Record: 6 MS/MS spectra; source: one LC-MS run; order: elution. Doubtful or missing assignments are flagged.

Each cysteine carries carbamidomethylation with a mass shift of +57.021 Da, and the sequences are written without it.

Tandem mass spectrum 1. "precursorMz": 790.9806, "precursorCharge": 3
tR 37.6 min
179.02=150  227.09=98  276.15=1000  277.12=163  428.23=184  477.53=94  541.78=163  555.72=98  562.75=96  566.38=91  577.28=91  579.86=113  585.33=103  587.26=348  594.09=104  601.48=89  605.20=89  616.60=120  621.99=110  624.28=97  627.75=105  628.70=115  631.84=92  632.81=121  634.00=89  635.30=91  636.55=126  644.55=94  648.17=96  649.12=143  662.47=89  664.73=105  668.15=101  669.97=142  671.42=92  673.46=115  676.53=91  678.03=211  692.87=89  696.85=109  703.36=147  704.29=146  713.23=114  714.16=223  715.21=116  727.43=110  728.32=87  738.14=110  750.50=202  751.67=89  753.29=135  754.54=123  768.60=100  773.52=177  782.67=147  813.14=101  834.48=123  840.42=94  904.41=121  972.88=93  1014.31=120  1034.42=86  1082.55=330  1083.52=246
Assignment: GGQGHGCVSGGQPSGCGQPESNPC (prob. 0.90)
Assigned peaks:
y1	179.02
y2	276.15
b12^2	541.78
b15^2	662.47
y6	703.36
b8	753.29
b9	840.42
b12	1082.55
b12 13C	1083.52

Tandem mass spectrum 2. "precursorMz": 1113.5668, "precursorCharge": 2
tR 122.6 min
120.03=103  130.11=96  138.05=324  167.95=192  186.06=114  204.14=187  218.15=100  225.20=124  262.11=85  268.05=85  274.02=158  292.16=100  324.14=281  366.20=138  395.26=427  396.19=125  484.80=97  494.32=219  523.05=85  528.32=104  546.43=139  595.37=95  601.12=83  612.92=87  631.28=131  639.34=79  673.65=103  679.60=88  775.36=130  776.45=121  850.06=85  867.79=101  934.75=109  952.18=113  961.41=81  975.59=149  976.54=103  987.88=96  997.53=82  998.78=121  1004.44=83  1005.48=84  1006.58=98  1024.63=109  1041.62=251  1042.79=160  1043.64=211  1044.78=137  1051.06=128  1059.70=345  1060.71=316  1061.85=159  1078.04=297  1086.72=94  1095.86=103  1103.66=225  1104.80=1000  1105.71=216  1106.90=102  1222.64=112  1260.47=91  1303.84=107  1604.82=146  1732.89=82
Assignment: [Formyl]-VPVAVQGEDTVQSLTQGDGVAK (prob. 0.90)
Assigned peaks:
y1-NH3	130.11
y2	218.15
b2	225.20
b3	324.14
b4	395.26
b4 13C	396.19
b5	494.32
y6-H2O	528.32
y6	546.43
b7	679.60
y8	775.36
y19^2	952.18
y10	975.59
y10 13C	976.54
b10-H2O	1006.58
b10	1024.63
y11	1103.66
parent-H2O^2	1104.80
y13	1303.84
y16	1604.82
y17	1732.89

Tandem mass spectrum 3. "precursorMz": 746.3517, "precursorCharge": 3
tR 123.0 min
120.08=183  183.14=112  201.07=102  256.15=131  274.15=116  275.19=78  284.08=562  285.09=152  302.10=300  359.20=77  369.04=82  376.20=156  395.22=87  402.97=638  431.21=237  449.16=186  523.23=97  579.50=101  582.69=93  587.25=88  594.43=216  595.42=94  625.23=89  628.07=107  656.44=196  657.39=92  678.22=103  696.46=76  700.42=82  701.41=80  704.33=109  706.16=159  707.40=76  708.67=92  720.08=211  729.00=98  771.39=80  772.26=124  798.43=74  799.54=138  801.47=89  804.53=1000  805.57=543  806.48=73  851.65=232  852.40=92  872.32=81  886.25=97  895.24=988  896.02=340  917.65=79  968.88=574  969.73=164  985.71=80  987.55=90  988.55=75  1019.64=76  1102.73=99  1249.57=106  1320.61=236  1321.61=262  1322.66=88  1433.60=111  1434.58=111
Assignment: [Formyl]-GDTFSCMVGHEALPLAFTQK (prob. 0.85); something else (prob. 0.15)
Assigned peaks:
immonium F	120.08
b2-H2O	183.14
b2	201.07
a3	274.15
b3-H2O	284.08
b3	302.10
y3-NH3	359.20
y3	376.20
y7^2	402.97
b4-H2O	431.21
b4	449.16
y4	523.23
y5	594.43
y5 13C	595.42
b11^2	625.23
y11^2	628.07
y12^2	656.44
b6-H2O	678.22
b6	696.46
y13^2	706.16
y14^2	771.39
y7	804.53
y7 13C	805.57
y15^2	851.65
y16^2	895.24
y8	917.65
y17^2	968.88
b11	1249.57
b12	1320.61
b13	1433.60
b13 13C	1434.58

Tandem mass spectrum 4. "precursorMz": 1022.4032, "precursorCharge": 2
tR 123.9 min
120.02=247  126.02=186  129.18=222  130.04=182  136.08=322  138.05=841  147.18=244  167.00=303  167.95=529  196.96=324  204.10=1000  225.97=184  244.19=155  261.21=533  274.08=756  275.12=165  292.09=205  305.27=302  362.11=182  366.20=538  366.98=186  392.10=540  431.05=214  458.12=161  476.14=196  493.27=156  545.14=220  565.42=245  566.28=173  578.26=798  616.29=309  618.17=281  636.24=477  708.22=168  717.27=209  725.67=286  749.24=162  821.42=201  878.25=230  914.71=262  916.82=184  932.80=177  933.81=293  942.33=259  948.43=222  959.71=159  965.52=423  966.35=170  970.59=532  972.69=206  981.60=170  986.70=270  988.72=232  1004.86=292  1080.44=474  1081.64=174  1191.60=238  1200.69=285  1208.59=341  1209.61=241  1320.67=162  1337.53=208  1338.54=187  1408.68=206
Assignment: [Formyl]-FEGNCAEQDGSGWWMNK (prob. 0.80); something else (prob. 0.20)
Assigned peaks:
immonium F	120.02
y1-H2O	129.18
y1	147.18
y2-NH3	244.19
y2	261.21
b2	305.27
b3	362.11
y3	392.10
b4-H2O	458.12
b4	476.14
y4	578.26
b5-H2O	618.17
b5	636.24
y6	821.42
y8-NH3	948.43
y8	965.52
y8 13C	966.35
y9	1080.44
y9 13C	1081.64
y10-NH3	1191.60
y10	1208.59
y10 13C	1209.61
y11	1337.53
y11 13C	1338.54
y12	1408.68

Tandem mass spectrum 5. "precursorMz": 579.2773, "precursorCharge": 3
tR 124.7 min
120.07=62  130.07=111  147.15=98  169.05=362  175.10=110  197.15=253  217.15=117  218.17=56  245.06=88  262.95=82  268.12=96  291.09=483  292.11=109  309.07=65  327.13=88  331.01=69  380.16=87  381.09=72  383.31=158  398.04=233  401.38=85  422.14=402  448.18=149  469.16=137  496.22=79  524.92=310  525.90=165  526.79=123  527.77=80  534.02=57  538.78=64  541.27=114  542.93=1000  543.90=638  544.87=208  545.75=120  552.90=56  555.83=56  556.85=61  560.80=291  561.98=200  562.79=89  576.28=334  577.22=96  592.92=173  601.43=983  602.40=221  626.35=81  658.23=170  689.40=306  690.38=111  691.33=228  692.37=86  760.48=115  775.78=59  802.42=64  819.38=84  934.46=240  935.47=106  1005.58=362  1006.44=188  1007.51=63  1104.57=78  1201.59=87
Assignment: [Formyl]-YVMLPVADQDQCIR (prob. 0.80); something else (prob. 0.20)
Assigned peaks:
y1	175.10
b2	291.09
b3	422.14
y3	448.18
y9^2	552.90
y4	576.28
y4 13C	577.22
y10^2	601.43
y11^2	658.23
y5	691.33
y5 13C	692.37
b7	802.42
y6	819.38
y7	934.46
y7 13C	935.47
y8	1005.58
y8 13C	1006.44
y9	1104.57
y10	1201.59

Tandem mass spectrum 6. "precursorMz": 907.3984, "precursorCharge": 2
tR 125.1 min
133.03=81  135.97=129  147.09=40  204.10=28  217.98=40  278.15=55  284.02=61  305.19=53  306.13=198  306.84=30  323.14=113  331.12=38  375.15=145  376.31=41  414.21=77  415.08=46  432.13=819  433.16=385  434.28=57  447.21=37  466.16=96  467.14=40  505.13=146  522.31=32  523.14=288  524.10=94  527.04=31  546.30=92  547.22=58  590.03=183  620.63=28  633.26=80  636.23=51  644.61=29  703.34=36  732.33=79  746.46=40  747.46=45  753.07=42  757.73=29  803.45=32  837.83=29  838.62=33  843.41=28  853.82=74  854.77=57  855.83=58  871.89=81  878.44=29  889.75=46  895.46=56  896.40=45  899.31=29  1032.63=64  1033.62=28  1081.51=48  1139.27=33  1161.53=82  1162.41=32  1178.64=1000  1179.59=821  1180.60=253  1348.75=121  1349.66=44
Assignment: [Formyl]-NYCGLPGEYWLGNDK (prob. 0.90)
Assigned peaks:
immonium Y	135.97
y1	147.09
a2	278.15
b2	306.13
b3	466.16
b3 13C	467.14
b4-H2O	505.13
b4	523.14
b4 13C	524.10
y5	546.30
y10^2	590.03
b5	636.23
y6	732.33
y7-NH3	878.44
y7	895.46
y9	1081.51
y10-NH3	1161.53
y10-NH3 13C	1162.41
y10	1178.64
y10 13C	1179.59
y12	1348.75
y12 13C	1349.66

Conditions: Sample species: Homo sapiens. Recorded for this sample: material: neuron-derived exosomes from blood plasma; extract: L1CAM immunocapture, S-trap tryptic digest. The digesting enzyme was trypsin. The measurements used Orbitrap Fusion as the mass spectrometer and HCD for fragmentation. Expect fragment mass errors of up to 0.5 m/z.